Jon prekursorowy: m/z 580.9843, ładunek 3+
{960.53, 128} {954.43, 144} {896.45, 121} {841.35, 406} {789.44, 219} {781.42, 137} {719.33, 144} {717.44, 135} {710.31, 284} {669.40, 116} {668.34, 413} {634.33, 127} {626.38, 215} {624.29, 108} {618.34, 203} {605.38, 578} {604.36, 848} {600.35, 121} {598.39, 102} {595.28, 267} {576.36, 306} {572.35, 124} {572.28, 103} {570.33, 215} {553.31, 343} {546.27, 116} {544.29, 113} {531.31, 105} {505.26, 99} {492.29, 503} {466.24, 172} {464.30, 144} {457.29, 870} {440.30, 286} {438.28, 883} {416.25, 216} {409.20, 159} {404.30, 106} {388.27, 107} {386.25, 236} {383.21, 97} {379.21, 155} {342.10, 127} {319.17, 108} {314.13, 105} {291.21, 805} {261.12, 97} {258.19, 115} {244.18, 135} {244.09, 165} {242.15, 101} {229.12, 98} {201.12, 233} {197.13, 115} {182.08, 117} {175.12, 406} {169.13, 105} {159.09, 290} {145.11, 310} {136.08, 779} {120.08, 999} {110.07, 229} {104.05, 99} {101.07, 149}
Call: [+144.1021]-LQAFLQDLDDFK[+144.1021] (prob. 99%)
Calculated monoisotopic mass: 1739.9338 Da
Explained intensity: 43%
Bonds covered: 11 of 11
Source protein: Spectrin beta chain, erythrocytic (Sptb, P15508)
Matched peaks: 101.07: Imm-Q; 120.08: Imm-F; 145.11: cleaved tag; 258.19: b1; 291.21: y1; 386.25: b2; 438.28: y2; 457.29: b3; 553.31: y3; 576.36: a4; 604.36: b4; 668.34: y4; 717.44: b5; 781.42: y5; 896.45: y6; 960.53: b7

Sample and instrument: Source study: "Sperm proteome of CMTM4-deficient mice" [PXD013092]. Organism(s): Mus musculus. Sample conditions: material: sperm; itraq mix: Cmtm4 knockout and wild type. Protease for the digest: trypsin. Mass spectrometer: Q Exactive.